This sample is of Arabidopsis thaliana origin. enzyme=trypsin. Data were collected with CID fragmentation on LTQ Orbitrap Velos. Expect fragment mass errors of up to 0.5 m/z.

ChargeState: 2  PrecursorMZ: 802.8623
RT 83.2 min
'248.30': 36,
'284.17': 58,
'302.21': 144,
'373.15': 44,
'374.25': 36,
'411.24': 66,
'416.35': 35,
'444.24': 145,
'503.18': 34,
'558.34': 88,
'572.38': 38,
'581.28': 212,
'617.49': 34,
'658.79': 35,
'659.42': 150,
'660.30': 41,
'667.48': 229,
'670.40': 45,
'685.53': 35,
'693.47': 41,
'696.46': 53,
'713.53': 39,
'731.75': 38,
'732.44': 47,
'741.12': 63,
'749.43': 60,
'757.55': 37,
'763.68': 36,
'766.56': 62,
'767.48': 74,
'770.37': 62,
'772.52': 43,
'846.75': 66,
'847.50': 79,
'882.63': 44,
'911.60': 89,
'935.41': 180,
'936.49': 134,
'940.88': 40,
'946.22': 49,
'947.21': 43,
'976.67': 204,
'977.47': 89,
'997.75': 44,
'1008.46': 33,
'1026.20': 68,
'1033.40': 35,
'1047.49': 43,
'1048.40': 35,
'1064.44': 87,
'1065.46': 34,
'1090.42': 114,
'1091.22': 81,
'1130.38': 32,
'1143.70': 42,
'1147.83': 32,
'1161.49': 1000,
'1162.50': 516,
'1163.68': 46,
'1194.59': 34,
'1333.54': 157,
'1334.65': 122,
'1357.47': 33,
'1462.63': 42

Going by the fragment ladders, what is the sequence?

At charge 2+, a precursor m/z of 802.8623 gives a neutral mass of 1603.710 Da.

y series, read from the C-terminus, starting from water plus a proton (19.018):
y2 248.30: +229.28 = a mass that would fit D + N, or K/Q + T
y3 411.24: +162.94 = Y
y4 558.34: +147.10 = F
y5 659.42: +101.08 = T
y7 935.41: +275.99 = a mass that would fit E + F, or E + M(+15.99), or L/I + Y
y8 1064.44: +129.03 = E
y9 1161.49: +97.05 = P
y10 1333.54: +172.05 = D(+57.02)
y11 1462.63: +129.09 = E
From the final y ion to the full peptide (MH+): 142.09 = a gap consistent with A + A

Take a proton (1.007) as the start and read the b series from the N-terminus:
b 444.24: +443.23 = an unassigned stretch
b 670.40: +226.16 = a mass that would fit E + P, or L/I + L/I
b 1194.59: +524.19 = an unassigned stretch
b 1357.47: +162.88 = Y
Beyond the last b ion, up to the whole peptide (MH+, less water): 229.24 = a mass that would fit D + N, or K/Q + T

Reading, N- to C-terminus: [142.09 Da]ED(cam)PE[275.99 Da]TFY[229.28 Da] (unresolved stretches are given as masses).

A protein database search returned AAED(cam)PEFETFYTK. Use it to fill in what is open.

AA accounts for the 142.09 gap (calc. 142.074).
FE accounts for the 275.99 gap (calc. 276.111).
TK accounts for the 229.28 gap (calc. 229.143).
Calculated mass 1603.704 Da; observed 1603.710 Da.

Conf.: fairly high, 90%
Peak assignments:
  248.30 y2
  411.24 y3
  444.24 b4
  558.34 y4
  581.28 y9++
  659.42 y5
  660.30 y5 iso1
  667.48 y10++
  670.40 b6
  767.48 y12++
  770.37 y6-H2O
  935.41 y7
  936.49 y7 iso1
  1064.44 y8
  1065.46 y8 iso1
  1161.49 y9
  1162.50 y9 iso1
  1194.59 b10
  1333.54 y10
  1334.65 y10 iso1
  1357.47 b11
  1462.63 y11